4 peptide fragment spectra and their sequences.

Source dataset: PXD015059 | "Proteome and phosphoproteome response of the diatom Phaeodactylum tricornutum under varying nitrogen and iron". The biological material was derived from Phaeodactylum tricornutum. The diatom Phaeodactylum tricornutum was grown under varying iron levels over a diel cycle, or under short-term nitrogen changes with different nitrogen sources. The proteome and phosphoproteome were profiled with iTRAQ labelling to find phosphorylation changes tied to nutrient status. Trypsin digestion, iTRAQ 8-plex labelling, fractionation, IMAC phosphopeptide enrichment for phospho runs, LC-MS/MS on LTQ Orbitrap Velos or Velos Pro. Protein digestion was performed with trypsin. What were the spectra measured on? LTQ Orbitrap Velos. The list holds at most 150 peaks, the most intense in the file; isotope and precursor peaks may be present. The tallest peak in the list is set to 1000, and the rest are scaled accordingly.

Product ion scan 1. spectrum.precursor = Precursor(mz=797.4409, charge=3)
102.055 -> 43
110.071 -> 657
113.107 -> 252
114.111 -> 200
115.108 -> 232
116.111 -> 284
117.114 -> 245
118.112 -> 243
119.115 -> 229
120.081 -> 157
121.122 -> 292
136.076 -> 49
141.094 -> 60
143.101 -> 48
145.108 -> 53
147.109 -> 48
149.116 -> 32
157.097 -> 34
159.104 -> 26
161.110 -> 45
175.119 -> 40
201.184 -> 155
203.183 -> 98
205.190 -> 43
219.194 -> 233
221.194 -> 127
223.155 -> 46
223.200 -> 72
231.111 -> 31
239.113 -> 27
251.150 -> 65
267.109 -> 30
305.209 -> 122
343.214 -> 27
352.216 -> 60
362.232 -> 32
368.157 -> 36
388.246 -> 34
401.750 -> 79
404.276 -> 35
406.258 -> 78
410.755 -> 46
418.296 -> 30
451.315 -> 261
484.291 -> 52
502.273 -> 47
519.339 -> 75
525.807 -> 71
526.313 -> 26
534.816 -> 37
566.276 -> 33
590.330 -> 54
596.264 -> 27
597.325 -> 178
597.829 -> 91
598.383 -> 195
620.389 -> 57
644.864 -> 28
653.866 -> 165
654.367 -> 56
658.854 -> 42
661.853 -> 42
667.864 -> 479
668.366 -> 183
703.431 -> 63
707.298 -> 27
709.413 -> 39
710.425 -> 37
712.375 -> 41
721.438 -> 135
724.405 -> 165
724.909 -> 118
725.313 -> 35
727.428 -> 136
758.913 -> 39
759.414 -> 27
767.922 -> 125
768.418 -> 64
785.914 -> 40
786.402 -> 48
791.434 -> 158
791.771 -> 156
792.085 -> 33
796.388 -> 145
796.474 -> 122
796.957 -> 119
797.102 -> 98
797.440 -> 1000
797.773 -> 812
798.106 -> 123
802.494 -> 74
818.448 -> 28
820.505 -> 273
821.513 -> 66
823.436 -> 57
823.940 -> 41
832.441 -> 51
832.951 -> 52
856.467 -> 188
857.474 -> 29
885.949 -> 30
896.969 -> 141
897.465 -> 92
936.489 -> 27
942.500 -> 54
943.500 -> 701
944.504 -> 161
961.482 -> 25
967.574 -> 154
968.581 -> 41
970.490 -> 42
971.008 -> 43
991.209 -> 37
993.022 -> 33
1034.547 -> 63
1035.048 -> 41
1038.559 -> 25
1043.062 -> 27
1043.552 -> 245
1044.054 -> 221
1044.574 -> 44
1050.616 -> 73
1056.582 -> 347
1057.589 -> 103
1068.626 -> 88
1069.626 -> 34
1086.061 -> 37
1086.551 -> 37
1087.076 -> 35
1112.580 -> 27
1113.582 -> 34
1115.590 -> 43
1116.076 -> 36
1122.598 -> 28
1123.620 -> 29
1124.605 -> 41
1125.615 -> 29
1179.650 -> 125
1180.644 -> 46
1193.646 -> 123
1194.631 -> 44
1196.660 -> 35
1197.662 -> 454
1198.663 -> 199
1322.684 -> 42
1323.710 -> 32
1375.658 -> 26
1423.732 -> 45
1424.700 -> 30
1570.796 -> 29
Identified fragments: 451.315 = y1 +K(itraq8) | 598.383 = y2 +F | 727.428 = y3 +E | 856.467 = y4 +E | 943.500 = y5 +S | 1056.582 = y6 +L | 1193.646 = y7 +H | 597.325 = y7 2+ | 1322.684 = y8 +E | 661.853 = y8 2+ | 1423.732 = y9 +T | 712.375 = y9 2+ | 1570.796 = y10 +F | 936.489 = y13 2+ +TTV | 993.022 = y14 2+ +L | 406.258 = b1 +(itraq8)-T | 519.339 = b2 +L | 620.389 = b3 +T | 721.438 = b4 +T | 820.505 = b5 +V | 967.574 = b6 +F | 1068.626 = b7 +T | 1197.662 = b8 +E | 667.864 = b9 2+ +H | 724.405 = b10 2+ +L | 767.922 = b11 2+ +S | 832.441 = b12 2+ +E | 896.969 = b13 2+ +E | 970.490 = b14 2+ +F | 709.413 = y3-H2O | 703.431 = b4-H2O | 802.494 = b5-H2O | 1050.616 = b7-H2O | 1179.650 = b8-H2O | 658.854 = b9-H2O 2+ | 758.913 = b11-H2O 2+ | 823.436 = b12-H2O 2+ | 961.482 = b14-H2O 2+ | 791.434 = parent-H2O 3+ | 797.440 = parent 3+ | 223.155 = internal HL-CO | 239.113 = internal EH-CO | 251.150 = internal HL | 267.109 = internal EH | 368.157 = internal TEH | 102.055 = immonium E | 110.071 = immonium H | 305.209 = cleaved tag | 113.107 = tag reporter | 114.111 = tag reporter | 115.108 = tag reporter | 116.111 = tag reporter | 117.114 = tag reporter | 118.112 = tag reporter | 119.115 = tag reporter | 121.122 = tag reporter | 597.829 = y7 2+ iso1 | 668.366 = b9 2+ iso1 | 724.909 = b10 2+ iso1 | 759.414 = b11-H2O 2+ iso1 | 768.418 = b11 2+ iso1 | 791.771 = parent-H2O 3+ iso1 | 797.773 = parent 3+ iso1 | 798.106 = parent 3+ iso2 | 821.513 = b5 iso1 | 823.940 = b12-H2O 2+ iso1 | 857.474 = y4 iso1 | 897.465 = b13 2+ iso1 | 944.504 = y5 iso1 | 968.581 = b6 iso1 | 1057.589 = y6 iso1 | 1069.626 = b7 iso1 | 1180.644 = b8-H2O iso1 | 1198.663 = b8 iso1
Sequences that fit:
1) (itraq8)-TLTTVFTEHLSEEFK(itraq8) - 99%
Error: +0.8 ppm
Intensity explained: 73%

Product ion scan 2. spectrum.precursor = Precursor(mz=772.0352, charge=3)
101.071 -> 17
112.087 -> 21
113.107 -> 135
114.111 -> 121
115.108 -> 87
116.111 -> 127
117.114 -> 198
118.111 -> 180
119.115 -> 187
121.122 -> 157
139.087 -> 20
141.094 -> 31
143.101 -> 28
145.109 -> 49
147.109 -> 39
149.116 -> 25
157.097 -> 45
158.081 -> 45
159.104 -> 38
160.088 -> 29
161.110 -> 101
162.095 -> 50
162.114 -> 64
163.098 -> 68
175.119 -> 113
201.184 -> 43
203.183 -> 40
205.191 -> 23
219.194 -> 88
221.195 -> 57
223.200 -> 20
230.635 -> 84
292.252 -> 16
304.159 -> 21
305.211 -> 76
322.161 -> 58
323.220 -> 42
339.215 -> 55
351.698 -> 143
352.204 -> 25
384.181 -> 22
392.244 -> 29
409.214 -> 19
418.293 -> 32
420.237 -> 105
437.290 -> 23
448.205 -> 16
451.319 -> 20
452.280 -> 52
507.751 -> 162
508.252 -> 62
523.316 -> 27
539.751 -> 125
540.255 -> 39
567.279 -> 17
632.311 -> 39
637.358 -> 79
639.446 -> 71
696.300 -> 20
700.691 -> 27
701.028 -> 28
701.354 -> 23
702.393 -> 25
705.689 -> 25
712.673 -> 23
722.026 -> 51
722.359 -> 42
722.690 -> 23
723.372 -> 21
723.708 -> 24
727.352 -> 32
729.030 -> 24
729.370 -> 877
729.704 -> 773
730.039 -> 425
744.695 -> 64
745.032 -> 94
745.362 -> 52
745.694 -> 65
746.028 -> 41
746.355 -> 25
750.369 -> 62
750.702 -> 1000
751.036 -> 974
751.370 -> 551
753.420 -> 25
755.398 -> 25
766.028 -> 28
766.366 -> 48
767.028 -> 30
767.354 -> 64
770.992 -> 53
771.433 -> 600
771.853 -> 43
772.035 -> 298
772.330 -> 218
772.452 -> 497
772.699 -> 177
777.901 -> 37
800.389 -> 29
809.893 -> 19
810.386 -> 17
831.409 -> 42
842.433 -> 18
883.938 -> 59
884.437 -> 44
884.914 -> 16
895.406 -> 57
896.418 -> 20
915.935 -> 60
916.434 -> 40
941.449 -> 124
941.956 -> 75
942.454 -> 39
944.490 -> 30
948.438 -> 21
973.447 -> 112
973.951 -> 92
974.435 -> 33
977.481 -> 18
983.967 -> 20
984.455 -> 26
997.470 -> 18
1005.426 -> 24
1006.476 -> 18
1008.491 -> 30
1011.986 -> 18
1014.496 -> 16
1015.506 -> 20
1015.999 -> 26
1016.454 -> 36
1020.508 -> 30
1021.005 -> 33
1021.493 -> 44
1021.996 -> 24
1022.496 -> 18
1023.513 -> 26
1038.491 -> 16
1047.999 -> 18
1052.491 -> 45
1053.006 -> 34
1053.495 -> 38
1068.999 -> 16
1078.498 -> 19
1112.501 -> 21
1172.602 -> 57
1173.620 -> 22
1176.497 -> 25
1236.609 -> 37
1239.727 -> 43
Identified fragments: 175.119 = y1 +R | 304.159 = y2 +E | 230.635 = y3 2+ +R | 702.393 = y5 +LE | 351.698 = y5 2+ | 409.214 = y6 2+ +D | 1078.498 = y8 +NM(ox) | 539.751 = y8 2+ | 809.893 = y13 2+ | 420.237 = b1 +(itraq8)-D | 567.279 = b2 +M(ox) | 767.354 = b4 +EA | 895.406 = b5 +Q | 1008.491 = b6 +L | 1236.609 = b8 +LD | 800.389 = y6-NH3 | 1014.496 = y8-CH4SO | 507.751 = y8-CH4SO 2+ | 1176.497 = y9-NH3 | 701.354 = y11-H2O 2+ | 777.901 = y13-CH4SO 2+ | 831.409 = b5-CH4SO | 1172.602 = b8-CH4SO | 997.470 = b14-NH3 2+ | 392.244 = a1 | 750.702 = parent-CH4SO 3+ | 766.028 = parent-H2O 3+ | 766.366 = parent-NH3 3+ | 772.035 = parent 3+ | 101.071 = immonium Q | 112.087 = immonium R-NH3 | 305.211 = cleaved tag | 113.107 = tag reporter | 114.111 = tag reporter | 115.108 = tag reporter | 116.111 = tag reporter | 117.114 = tag reporter | 118.111 = tag reporter | 119.115 = tag reporter | 121.122 = tag reporter | 508.252 = y8-CH4SO 2+ iso1 | 540.255 = y8 2+ iso1 | 751.036 = parent-CH4SO 3+ iso1 | 751.370 = parent-CH4SO 3+ iso2 | 1015.506 = y8-CH4SO iso1
Sequences that fit:
1) (itraq8)-DM(ox)EAQLLDNM(ox)DLERER - 99%
Error: -2.0 ppm
Intensity explained: 43%

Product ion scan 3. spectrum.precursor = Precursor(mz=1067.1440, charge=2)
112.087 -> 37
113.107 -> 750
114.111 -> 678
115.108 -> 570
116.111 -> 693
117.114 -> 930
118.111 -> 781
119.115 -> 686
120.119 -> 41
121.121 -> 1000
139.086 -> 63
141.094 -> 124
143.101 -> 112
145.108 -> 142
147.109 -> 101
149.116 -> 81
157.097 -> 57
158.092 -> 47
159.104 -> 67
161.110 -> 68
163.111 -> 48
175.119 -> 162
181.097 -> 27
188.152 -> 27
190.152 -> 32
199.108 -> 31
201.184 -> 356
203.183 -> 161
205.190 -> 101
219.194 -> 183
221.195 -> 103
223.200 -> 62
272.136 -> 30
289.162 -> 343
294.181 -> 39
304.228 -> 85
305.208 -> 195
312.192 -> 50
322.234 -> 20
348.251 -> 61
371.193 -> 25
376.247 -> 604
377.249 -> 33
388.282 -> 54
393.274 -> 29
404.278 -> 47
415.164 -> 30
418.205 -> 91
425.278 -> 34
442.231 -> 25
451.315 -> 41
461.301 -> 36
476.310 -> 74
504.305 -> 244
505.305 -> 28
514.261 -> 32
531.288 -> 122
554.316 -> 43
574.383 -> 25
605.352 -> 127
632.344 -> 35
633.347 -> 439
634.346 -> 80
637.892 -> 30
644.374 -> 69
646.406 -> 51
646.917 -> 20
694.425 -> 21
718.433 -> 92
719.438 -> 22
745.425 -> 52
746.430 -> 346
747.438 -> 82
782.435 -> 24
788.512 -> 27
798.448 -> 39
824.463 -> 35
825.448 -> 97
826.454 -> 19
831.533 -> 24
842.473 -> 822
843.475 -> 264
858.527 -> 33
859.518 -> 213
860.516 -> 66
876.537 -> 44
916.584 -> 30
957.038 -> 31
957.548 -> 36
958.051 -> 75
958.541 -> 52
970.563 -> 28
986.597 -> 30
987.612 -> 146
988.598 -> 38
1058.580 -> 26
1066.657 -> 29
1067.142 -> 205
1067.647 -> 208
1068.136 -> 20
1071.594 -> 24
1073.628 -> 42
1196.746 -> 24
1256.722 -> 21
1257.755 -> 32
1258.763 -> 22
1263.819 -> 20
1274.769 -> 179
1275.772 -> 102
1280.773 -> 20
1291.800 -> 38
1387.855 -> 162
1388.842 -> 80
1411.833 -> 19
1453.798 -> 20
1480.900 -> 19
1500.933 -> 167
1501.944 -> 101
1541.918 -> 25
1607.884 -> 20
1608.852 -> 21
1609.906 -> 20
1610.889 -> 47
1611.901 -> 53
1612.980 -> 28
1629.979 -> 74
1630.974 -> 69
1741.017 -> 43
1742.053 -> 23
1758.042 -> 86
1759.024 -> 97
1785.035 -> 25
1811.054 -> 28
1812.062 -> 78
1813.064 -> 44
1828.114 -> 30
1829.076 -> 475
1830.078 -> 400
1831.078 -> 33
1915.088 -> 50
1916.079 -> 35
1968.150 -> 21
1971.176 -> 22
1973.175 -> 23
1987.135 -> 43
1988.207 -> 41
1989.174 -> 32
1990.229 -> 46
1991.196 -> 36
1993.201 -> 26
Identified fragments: 175.119 = y1 +R | 289.162 = y3 +GG | 418.205 = y4 +E | 531.288 = y5 +L | 644.374 = y6 +L | 745.425 = y7 +T | 842.473 = y8 +P | 1274.769 = y9 +K(itraq8) | 637.892 = y9 2+ | 1387.855 = y10 +L | 694.425 = y10 2+ | 1500.933 = y11 +L | 1629.979 = y12 +E | 1758.042 = y13 +Q | 376.247 = b1 +(itraq8)-A | 504.305 = b2 +Q | 633.347 = b3 +E | 746.430 = b4 +L | 859.518 = b5 +L | 1291.800 = b6 +K(itraq8) | 158.092 = y1-NH3 | 272.136 = y3-NH3 | 514.261 = y5-NH3 | 824.463 = y8-H2O | 825.448 = y8-NH3 | 1257.755 = y9-NH3 | 1612.980 = y12-NH3 | 1741.017 = y13-NH3 | 1828.114 = b11-NH3 | 348.251 = a1 | 476.310 = a2 | 605.352 = a3 | 1263.819 = a6 | 1067.142 = parent 2+ | 181.097 = internal PT-H2O | 199.108 = internal PT | 294.181 = internal PTL-H2O | 312.192 = internal PTL | 371.193 = internal QEL | 425.278 = internal PTLL | 554.316 = internal PTLLE | 788.512 = internal ELLK(itraq8) | 112.087 = immonium R-NH3 | 113.107 = tag reporter | 114.111 = tag reporter | 115.108 = tag reporter | 116.111 = tag reporter | 117.114 = tag reporter | 118.111 = tag reporter | 119.115 = tag reporter | 120.119 = tag reporter | 121.121 = tag reporter | 377.249 = b1 iso1 | 505.305 = b2 iso1 | 634.346 = b3 iso1 | 747.438 = b4 iso1 | 826.454 = y8-NH3 iso1 | 843.475 = y8 iso1 | 860.516 = b5 iso1 | 1067.647 = parent 2+ iso1 | 1258.763 = y9-NH3 iso1 | 1275.772 = y9 iso1 | 1501.944 = y11 iso1 | 1630.974 = y12 iso1
Sequences that fit:
1) (itraq8)-AQELLK(itraq8)PTLLEGGR - 99%
Error: -2.1 ppm
Intensity explained: 70%

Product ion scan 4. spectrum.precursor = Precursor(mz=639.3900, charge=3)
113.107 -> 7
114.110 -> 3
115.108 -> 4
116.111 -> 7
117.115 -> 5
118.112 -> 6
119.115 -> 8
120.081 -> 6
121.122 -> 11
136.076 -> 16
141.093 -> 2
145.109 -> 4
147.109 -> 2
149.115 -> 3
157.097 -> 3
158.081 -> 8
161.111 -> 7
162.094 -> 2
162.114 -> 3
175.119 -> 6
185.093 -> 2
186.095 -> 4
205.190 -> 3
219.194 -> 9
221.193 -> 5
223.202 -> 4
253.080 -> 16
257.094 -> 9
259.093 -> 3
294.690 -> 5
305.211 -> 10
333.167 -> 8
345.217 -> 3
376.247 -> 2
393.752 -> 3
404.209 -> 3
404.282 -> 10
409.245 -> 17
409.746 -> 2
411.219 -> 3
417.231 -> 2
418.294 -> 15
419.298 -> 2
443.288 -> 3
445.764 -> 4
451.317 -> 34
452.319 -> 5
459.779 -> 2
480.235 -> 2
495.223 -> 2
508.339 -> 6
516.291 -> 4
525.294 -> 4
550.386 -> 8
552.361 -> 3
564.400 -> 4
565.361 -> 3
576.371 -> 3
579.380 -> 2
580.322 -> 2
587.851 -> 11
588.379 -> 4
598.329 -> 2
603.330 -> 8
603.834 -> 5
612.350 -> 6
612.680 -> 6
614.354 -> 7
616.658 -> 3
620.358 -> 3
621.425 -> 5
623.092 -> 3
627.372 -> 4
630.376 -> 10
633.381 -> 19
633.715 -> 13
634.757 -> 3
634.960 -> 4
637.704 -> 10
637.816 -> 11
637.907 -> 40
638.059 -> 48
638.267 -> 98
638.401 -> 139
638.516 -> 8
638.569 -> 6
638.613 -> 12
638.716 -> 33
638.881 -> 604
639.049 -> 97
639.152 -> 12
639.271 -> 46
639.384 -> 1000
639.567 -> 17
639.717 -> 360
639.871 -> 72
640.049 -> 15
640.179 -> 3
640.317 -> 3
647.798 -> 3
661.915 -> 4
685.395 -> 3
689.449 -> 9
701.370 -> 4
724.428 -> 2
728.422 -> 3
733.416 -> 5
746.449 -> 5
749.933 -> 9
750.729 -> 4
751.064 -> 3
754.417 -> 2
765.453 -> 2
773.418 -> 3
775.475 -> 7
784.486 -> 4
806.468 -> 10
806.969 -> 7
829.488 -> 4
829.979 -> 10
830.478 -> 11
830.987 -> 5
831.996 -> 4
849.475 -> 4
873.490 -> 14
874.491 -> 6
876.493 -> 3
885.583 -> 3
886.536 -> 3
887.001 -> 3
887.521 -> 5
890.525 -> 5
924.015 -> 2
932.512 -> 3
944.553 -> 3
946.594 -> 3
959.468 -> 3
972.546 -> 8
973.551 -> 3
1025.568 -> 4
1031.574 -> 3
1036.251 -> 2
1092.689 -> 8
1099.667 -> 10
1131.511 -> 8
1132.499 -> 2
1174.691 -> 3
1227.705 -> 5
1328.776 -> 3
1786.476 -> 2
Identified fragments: 451.317 = y1 +K(itraq8) | 588.379 = y2 +H | 294.690 = y2 2+ | 345.217 = y3 2+ +T | 746.449 = y4 +G | 409.245 = y5 2+ +A | 932.512 = y6 +D | 1031.574 = y7 +V | 516.291 = y7 2+ | 614.354 = y9 2+ +PV | 749.933 = y12 2+ +SAL | 418.294 = b1 +(itraq8)-L | 576.371 = b3 +SA | 689.449 = b4 +L | 885.583 = b6 +PV | 1099.667 = b8 +VD | 1227.705 = b10 +AG | 1328.776 = b11 +T | 733.416 = b12 2+ +H | 728.422 = y4-H2O | 724.428 = b12-H2O 2+ | 633.381 = parent-H2O 3+ | 639.384 = parent 3+ | 305.211 = cleaved tag | 113.107 = tag reporter | 114.110 = tag reporter | 115.108 = tag reporter | 116.111 = tag reporter | 117.115 = tag reporter | 118.112 = tag reporter | 119.115 = tag reporter | 121.122 = tag reporter | 409.746 = y5 2+ iso1 | 419.298 = b1 iso1 | 452.319 = y1 iso1 | 633.715 = parent-H2O 3+ iso1 | 639.717 = parent 3+ iso1 | 640.049 = parent 3+ iso2
Sequences that fit:
1) (itraq8)-LSALPVVDAGTHK(itraq8) - 99%
Error: +6.8 ppm
Intensity explained: 49%